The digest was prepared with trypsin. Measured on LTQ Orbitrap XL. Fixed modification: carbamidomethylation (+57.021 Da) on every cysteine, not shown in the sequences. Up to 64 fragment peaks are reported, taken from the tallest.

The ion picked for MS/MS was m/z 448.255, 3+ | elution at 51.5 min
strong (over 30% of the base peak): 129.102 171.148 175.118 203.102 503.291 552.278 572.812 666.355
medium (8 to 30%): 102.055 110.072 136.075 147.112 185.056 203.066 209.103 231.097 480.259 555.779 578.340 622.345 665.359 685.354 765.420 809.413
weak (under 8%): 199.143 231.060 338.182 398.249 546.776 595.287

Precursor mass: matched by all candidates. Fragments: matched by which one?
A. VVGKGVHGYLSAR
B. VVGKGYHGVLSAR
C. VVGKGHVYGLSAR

Best fit: C
b and y ions matched: 6 for A, 5 for B and 9 for C.

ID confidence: 0.99
Interpreted peaks:
H immonium 110.07
Y immonium 136.08
a2 171.15
y1 175.12
b2 199.14
y9 2+ 480.26
y5 503.29
y11 2+ 572.81
b6 578.34
y12 2+ 622.35
y6 666.36
y7 765.42